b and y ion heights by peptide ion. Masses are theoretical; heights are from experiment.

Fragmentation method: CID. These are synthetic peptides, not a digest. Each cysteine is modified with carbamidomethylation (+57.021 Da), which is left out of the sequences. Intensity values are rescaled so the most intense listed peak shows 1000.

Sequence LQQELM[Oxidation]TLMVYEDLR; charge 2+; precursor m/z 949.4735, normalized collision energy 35
288.2030/90 y2,370.2085/30 b3,403.2299/60 y3,499.2511/60 b4,532.2725/160 y4,612.3351/90 b5,
695.3359/1000 y5,700.3516/10 y11^2,759.3705/80 b6,794.4043/530 y6,828.9022/330 y13^2,860.4182/80 b7,
892.9315/40 y14^2,925.4448/790 y7,973.5023/170 b8,1038.5288/210 y8,1104.5427/190 b9,1139.5765/390 y9,
1203.6112/380 b10,1286.6119/360 y10,1366.6746/100 b11,1399.6960/210 y11,1495.7172/40 b12,1528.7385/140 y12,
1610.7440/60 b13,1656.7971/120 y13,1723.8281/30 b14

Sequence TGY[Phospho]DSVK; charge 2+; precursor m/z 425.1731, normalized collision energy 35
147.1128/200 y1,159.0764/220 b2,246.1812/50 y2,333.2133/370 y3,346.1385/20 y5^2,374.6493/230 y6^2,
402.1061/160 b3,448.2402/260 y4,517.1330/380 b4,604.1650/40 b5,691.2698/1000 y5,703.2335/70 b6,
748.2913/850 y6

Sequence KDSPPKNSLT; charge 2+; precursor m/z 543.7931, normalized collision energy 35
233.1496/50 y2,244.1292/400 b2,263.1370/50 b5^2,327.1845/75 b6^2,331.1612/575 b3,422.2322/50 y8^2,
428.2140/250 b4,434.2245/100 y4,479.7456/900 y9^2,484.2640/1000 b9^2,525.2667/700 b5,562.3195/75 y5,
653.3617/250 b6,659.3723/125 y6,756.4250/350 y7,767.4046/25 b7,843.4570/675 y8,854.4366/125 b8,
958.4840/475 y9,967.5208/75 b9

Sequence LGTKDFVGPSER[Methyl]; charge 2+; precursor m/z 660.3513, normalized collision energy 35
189.1346/20 y1,272.1605/20 b3,331.6790/10 b6^2,400.2554/40 b4,403.2138/20 y7^2,405.2092/10 y3,
409.7240/10 b8^2,458.2504/10 b9^2,502.2620/200 y4,515.2824/220 b5,524.7747/200 y9^2,559.2834/1000 y5,
566.2877/80 b11^2,575.2986/190 y10^2,603.8093/140 y11^2,761.4192/450 b7,805.4203/500 y7,818.4407/110 b8,
920.4472/720 y8,1002.5255/30 b10,1048.5422/30 y9,1131.5681/80 b11,1149.5898/10 y10

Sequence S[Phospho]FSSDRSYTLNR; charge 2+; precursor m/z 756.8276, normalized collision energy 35
289.1619/10 y2,402.2459/30 y3,455.2487/550 y7^2,503.2936/50 y4,512.7621/40 y8^2,556.2083/100 b9^2,
599.7942/440 y10^2,666.3569/30 y5,673.3284/1000 y11^2,1010.3615/30 b8,1024.5171/10 y8,1338.5361/30 b11

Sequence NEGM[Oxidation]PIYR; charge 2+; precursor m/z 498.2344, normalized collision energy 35
175.1190/30 y1,244.0928/320 b2,301.1143/80 b3,338.1823/150 y2,441.2129/50 y7^2,448.1497/560 b4,
451.2664/10 y3,548.3191/910 y4,658.2865/50 b6,695.3545/90 y5,752.3760/1000 y6,821.3498/20 b7

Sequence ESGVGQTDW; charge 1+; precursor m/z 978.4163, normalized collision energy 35
373.1718/33 b4,421.1718/122 y3,549.2303/122 y4,558.2518/467 b6,606.2518/611 y5,659.2995/167 b7,
705.3203/278 y6,762.3417/811 y7,774.3264/1000 b8,849.3737/67 y8

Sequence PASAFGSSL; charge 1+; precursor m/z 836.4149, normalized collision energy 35
256.1292/70 b3,306.1660/42 y3,327.1663/155 b4,363.1874/99 y4,474.2347/916 b5,510.2558/916 y5,
531.2562/605 b6,581.2930/352 y6,618.2882/662 b7,668.3250/253 y7,705.3203/1000 b8

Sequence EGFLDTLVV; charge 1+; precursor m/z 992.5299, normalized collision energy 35
546.3134/10 y5,562.2507/100 b5,659.3974/20 y6,663.2985/70 b6,776.3825/530 b7,875.4509/1000 b8

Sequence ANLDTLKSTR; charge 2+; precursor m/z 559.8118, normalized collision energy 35
175.1190/71 y1,186.0873/226 b2,276.1666/60 y2,299.1714/95 b3,353.2163/143 y6^2,363.1987/571 y3,
410.7298/190 y7^2,414.1983/119 b4,467.2718/1000 y8^2,472.7560/24 b9^2,491.2936/476 y4,515.2460/167 b5,
524.2933/440 y9^2,604.3777/286 y5,628.3301/131 b6,705.4254/631 y6,756.4250/24 b7,820.4523/786 y7,
843.4570/48 b8,933.5364/298 y8,944.5048/71 b9